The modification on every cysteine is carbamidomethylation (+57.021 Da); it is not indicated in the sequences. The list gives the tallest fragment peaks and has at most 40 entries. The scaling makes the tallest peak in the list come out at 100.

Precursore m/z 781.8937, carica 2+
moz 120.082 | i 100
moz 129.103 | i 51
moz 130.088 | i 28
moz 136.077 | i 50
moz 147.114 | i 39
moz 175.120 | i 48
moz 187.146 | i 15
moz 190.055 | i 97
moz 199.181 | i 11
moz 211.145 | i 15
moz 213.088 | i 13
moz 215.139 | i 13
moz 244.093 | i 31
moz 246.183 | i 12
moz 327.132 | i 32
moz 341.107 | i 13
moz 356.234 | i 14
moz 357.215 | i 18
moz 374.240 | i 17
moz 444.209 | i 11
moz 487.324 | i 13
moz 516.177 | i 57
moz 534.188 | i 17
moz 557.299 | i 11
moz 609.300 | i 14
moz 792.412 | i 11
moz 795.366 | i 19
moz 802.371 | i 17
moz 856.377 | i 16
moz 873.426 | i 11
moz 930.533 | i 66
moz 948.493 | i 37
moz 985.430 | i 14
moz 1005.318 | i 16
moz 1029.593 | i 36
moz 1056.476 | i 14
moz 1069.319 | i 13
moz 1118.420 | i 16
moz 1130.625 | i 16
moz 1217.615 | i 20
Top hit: (+42.01)-M(+15.99)DQTVSENLIQVK, probability 99%
PTMs: acetylation on the N-terminus and oxidation on M1
Chemical formula: C65H111N17O25S
Theoretical neutral mass: 1561.7658 Da
Share of listed intensity explained: 45%
Backbone bonds with an ion: 8 of 12
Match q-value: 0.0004
Order not fixed by the main ion series: D2-Q3, S6-L9
Ion assignments:
129.103 → y(1)-H2O
130.088 → y(1)-NH3
147.114 → y(1)
190.055 → b(1)
246.183 → y(2)
357.215 → y(3)-NH3
374.240 → y(3)
444.209 → int DQTV
487.324 → y(4)
516.177 → b(4)-H2O
534.188 → b(4)
930.533 → y(8)
1029.593 → y(9)
1130.625 → y(10)

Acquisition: The sample derives from Arabidopsis thaliana. Conditions of this sample: strain: Col-0; genotype: wild type; material: seedlings (cotyledons); treatment: lincomycin; time: 6 days after sowing; extract: soluble protein fraction. The proteins had been digested by trypsin. Which instrument? Q Exactive.